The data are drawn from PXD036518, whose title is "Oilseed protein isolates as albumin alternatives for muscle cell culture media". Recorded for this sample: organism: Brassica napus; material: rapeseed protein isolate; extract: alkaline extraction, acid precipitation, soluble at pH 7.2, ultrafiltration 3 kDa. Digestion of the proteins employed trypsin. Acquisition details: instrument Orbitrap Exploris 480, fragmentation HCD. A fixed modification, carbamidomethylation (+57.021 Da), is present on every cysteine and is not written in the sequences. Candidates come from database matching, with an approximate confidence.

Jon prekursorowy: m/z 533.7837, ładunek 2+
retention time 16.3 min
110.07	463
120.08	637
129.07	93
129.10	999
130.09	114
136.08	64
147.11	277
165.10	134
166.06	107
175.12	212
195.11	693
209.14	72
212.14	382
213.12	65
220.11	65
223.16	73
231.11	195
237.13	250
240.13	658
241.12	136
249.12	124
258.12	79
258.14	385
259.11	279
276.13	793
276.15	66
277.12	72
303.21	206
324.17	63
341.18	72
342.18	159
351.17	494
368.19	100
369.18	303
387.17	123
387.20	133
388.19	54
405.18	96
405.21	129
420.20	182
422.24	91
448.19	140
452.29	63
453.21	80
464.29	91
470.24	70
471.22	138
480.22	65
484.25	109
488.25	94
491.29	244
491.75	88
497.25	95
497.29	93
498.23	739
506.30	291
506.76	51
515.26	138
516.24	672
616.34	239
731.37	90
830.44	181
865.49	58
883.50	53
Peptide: VHVDPTDKR (0.90)
Modifications: none
Formula: C45H75N15O15
Cleavages seen: 6 of 8
Protein: (rape) hypothetical protein (DARMORV10_C09P03710.1, A0A816IPR8)
Protein positions: 8-16
Observed mass: 1065.553 Da
Peaks accounted for: immonium H at 110.07 | y1 at 175.12 | a2 at 209.14 | b2 at 237.13 | y2 at 303.21 | y8²⁺ at 484.25 | y5 at 616.34 | y6 at 731.37 | y7 at 830.44